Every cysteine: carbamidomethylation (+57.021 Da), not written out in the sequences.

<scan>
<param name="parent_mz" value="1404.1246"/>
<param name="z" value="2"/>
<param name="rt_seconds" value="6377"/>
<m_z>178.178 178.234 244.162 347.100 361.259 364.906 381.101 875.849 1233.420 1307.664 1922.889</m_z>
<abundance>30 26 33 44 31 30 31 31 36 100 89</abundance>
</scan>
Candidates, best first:
- [-17.0265]-QDLGEEETEETQQPPLGGEEPTWPK (60%)
- anything else (40%)
Assigned peaks: 244.162 is y2, 1307.664 is y12, 1922.889 is y17

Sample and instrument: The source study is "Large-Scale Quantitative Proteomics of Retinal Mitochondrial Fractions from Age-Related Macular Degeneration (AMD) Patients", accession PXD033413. Organism(s): Homo sapiens. Experimental condition: material: retinal pigment epithelium, organelle-enriched fraction; clinical group: no AMD (Minnesota Grading System stage 1). Proteins were subjected to digestion with trypsin. Measurements were performed with Orbitrap Fusion Lumos as the instrument.